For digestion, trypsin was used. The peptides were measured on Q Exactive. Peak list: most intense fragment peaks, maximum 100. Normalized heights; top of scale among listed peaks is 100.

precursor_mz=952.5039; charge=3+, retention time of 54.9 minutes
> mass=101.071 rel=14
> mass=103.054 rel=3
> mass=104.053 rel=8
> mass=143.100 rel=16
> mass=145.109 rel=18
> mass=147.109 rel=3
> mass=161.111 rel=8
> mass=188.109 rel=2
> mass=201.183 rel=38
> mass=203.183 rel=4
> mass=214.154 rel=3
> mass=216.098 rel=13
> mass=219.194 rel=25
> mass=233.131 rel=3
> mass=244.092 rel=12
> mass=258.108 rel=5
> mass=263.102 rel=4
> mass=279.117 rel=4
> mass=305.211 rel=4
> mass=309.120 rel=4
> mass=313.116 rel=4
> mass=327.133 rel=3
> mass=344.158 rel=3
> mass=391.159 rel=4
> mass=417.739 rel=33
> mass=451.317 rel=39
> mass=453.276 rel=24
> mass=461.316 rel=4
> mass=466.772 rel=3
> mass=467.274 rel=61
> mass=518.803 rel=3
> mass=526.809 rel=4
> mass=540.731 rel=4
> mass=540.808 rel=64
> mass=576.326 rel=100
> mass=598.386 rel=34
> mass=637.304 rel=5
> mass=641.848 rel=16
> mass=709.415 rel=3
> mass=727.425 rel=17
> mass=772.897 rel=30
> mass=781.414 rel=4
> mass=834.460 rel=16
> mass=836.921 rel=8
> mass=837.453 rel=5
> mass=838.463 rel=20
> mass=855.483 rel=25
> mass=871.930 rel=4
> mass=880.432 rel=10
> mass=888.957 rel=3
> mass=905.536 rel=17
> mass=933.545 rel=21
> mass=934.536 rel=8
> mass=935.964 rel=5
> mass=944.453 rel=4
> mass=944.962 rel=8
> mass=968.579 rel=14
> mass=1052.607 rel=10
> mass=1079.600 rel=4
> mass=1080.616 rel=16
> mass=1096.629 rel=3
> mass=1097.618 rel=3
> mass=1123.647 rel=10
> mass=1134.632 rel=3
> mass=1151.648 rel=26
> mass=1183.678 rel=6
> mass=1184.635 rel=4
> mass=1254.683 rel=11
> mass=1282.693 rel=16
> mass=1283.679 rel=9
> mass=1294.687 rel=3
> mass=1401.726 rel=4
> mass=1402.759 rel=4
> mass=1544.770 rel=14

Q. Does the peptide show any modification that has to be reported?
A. Yes, record an iTRAQ 8-plex tag on the N-terminus and an iTRAQ 8-plex tag on K19.

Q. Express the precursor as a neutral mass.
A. 2854.490 Da. Working: subtract the proton mass 1.00728 from the m/z, then multiply by 3.

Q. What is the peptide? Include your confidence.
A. [iTRAQ8plex]-RATSNVFAMFDQSQIQEFK[iTRAQ8plex]
Confidence: 99%
Could also be: none

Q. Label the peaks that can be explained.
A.
| m/z | ion |
|---|---|
| 101.071 | Q immonium |
| 104.053 | M immonium |
| 216.098 | QS internal |
| 244.092 | DQ internal |
| 258.108 | QE internal |
| 263.102 | FD internal |
| 279.117 | MF internal |
| 305.211 | whole tag |
| 344.158 | QSQ internal |
| 391.159 | FDQ internal |
| 417.739 | b5^2+ |
| 451.317 | y1 |
| 461.316 | b1 |
| 467.274 | b6^2+ |
| 540.808 | b7^2+ |
| 576.326 | b8^2+ |
| 598.386 | y2 |
| 641.848 | b9^2+ |
| 709.415 | y3-H2O |
| 727.425 | y3 |
| 772.897 | b11^2+ |
| 834.460 | b5 |
| 836.921 | b12^2+ |
| 838.463 | y4-NH3 |
| 855.483 | y4 |
| 871.930 | b13-NH3^2+ |
| 880.432 | b13^2+ |
| 933.545 | b6 |
| 935.964 | b14-NH3^2+ |
| 944.453 | b14^2+ |
| 944.962 | b14^2+ M+1 |
| 968.579 | y5 |
| 1052.607 | a7 |
| 1079.600 | y6-NH3 |
| 1080.616 | b7 |
| 1096.629 | y6 |
| 1123.647 | a8 |
| 1134.632 | b8-NH3 |
| 1151.648 | b8 |
| 1183.678 | y7 |
| 1254.683 | a9 |
| 1282.693 | b9 |
| 1294.687 | y8-NH3 |
| 1544.770 | b11 |

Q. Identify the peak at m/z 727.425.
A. It is y3 at m/z 727.425: the last 3 residues (EFK), charge 1+.

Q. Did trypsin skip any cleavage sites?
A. The number of missed sites is 1: after R1.

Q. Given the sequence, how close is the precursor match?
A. The calculated m/z equals 952.5039; accordingly, the error equals +0.1 ppm.